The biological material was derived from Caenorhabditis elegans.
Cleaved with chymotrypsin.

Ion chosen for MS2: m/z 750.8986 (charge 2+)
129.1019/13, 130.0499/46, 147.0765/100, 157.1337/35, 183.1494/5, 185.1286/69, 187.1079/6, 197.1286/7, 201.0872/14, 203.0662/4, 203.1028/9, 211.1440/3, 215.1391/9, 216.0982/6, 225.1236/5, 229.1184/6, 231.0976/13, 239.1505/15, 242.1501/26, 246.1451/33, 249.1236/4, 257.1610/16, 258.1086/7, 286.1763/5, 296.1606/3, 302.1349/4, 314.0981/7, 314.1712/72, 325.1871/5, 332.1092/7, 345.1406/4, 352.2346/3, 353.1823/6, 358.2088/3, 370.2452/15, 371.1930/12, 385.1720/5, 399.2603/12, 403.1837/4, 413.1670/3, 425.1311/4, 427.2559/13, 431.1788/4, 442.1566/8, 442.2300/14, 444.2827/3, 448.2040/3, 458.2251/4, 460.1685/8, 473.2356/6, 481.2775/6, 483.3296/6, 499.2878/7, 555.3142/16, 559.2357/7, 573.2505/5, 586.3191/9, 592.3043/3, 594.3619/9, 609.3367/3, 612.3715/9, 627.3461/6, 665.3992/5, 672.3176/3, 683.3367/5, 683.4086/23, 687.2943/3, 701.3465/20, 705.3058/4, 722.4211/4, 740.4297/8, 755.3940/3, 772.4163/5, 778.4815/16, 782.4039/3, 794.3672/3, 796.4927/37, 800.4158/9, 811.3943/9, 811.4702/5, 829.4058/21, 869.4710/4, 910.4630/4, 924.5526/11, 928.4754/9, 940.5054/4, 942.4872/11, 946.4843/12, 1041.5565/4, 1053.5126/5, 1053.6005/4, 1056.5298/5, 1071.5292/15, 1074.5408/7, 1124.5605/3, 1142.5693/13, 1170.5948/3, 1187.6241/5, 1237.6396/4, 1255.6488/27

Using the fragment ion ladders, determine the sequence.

The precursor at m/z 750.8986, charge 2+, has a neutral mass of 1499.783 Da.

y ladder from the C-terminus, baseline water + proton = 19.018:
y1 147.0765: +128.0587 = Q
y2 246.1451: +99.0686 = V
y4 448.2040: +202.0589 = a gap that could be A + M, or D + S
y6 705.3058: +257.1018 = a gap that could be A + W, or C(+57.02) + P, or E + Q
y8 946.4843: +241.1785 = a gap that could be K + L/I
y9 1074.5408: +128.0565 = Q
y10 1187.6241: +113.0833 = L/I
Last y -> MH+ (whole peptide): 313.17 = a gap that this step does not resolve

The b ladder begins at 1.007 (a proton) and is read from the N-terminus:
b2 185.1286: +184.1213 = a gap that could be A + L/I
b3 314.1712: +129.0426 = E
b4 427.2559: +113.0847 = L/I
b5 555.3142: +128.0583 = Q
b6 683.4086: +128.0944 = K
b7 796.4927: +113.0841 = L/I
b8 924.5526: +128.0599 = Q
b9 1053.6005: +129.0479 = E
b11 1255.6488: +202.0483 = a gap that could be D + S
Between the last b ion and the whole peptide (MH+ - H2O): 227.13 = a gap that could be A + R, or L/I + N, or Q + V

Partial sequence: {184.1213}ELQKLQE{202.0483}VQ. Mass does not tell L from I, so L stands for either.

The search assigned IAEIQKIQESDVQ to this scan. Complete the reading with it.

184.1213 Da is IA, whose residues add up to 184.121.
202.0483 Da is SD, whose residues add up to 202.059.
Calculated mass 1499.783 Da; observed 1499.783 Da.

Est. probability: 0.99
Ions assigned: y1 = 147.0765, b3 = 314.1712, b2 = 185.1286, y1-NH3 = 130.0499, b7 = 796.4927, a2 = 157.1337, y2 = 246.1451, b11 = 1255.6488, internal-IQ = 242.1501, b6 = 683.4086, internal-QK = 257.1610, b7-H2O = 778.4815, b5 = 555.3142, internal-IQK = 370.2452, internal-AE = 201.0872, internal-AEIQ = 442.2300, b4 = 427.2559, internal-EIQ = 371.1930, y8 = 946.4843, a4 = 399.2603, b8 = 924.5526, y8-H2O = 928.4754, internal-QESD = 460.1685, internal-QE = 258.1086, internal-ESD = 332.1092, y5-H2O = 559.2357, internal-ESD-H2O = 314.0981, internal-EIQK = 499.2878, y9 = 1074.5408, y2-NH3 = 229.1184, internal-EIQ-H2O = 353.1823, internal-IQKI = 483.3296, a3 = 286.1763, y10 = 1187.6241, b6-H2O = 665.3992, y9-H2O = 1056.5298, b9 = 1053.6005, b11-H2O = 1237.6396, internal-SDV = 302.1349, y6 = 705.3058, y4-NH3 = 431.1788, internal-SD = 203.0662, internal-QES = 345.1406, internal-IQES = 458.2251, y10-NH3 = 1170.5948, y6-H2O = 687.2943, y4 = 448.2040, b3-H2O = 296.1606